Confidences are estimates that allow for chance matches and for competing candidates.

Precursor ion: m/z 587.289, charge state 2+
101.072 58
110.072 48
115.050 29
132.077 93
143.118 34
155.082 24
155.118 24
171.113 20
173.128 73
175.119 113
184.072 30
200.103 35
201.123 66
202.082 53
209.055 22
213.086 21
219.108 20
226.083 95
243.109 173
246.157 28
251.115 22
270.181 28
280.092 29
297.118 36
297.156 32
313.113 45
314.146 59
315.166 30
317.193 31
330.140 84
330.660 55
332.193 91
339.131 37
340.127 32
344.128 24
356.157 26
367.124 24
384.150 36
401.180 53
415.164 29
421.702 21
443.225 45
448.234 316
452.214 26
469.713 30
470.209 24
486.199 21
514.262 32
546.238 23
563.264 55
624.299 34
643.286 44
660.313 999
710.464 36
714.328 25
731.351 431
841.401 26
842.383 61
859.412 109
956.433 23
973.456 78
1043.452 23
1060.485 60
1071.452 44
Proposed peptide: LSNQAPDMAAR
Confidence: very high, 99%
Modifications: none
Chemical formula: C47H80N16O17S
Theoretical neutral mass: 1172.5608 Da
Intensity explained: 77%
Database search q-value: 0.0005
Measured neutral mass: 1172.563 Da
Termini: one end was not made by the enzyme
Explained peaks: immonium Q at 101.07, a2+ at 173.13, y1+ at 175.12, SN-H2O internal at 184.07, QA internal at 200.10, b2+ at 201.12, SN internal at 202.08, PD internal at 213.09, NQ internal at 243.11, y2+ at 246.16, b3-H2O+ at 297.16, NQA internal at 314.15, b3+ at 315.17, y3+ at 317.19, SNQ internal at 330.14, y6++ at 330.66, PDM internal at 344.13, SNQA internal at 401.18, APDM internal at 415.16, b4+ at 443.23, y4+ at 448.23, PDMAA internal at 486.20, b5+ at 514.26, y5-NH3+ at 546.24, y5+ at 563.26, y6-NH3+ at 643.29, y6+ at 660.31, y7-NH3+ at 714.33, y7+ at 731.35, y8-H2O+ at 841.40, y8-NH3+ at 842.38, y8+ at 859.41, y9-NH3+ at 956.43, y9+ at 973.46, y10-NH3+ at 1043.45, y10+ at 1060.49

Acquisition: organism=Arabidopsis thaliana. Protease for the digest: trypsin. Spectra from Q Exactive HF, fragmentation method HCD.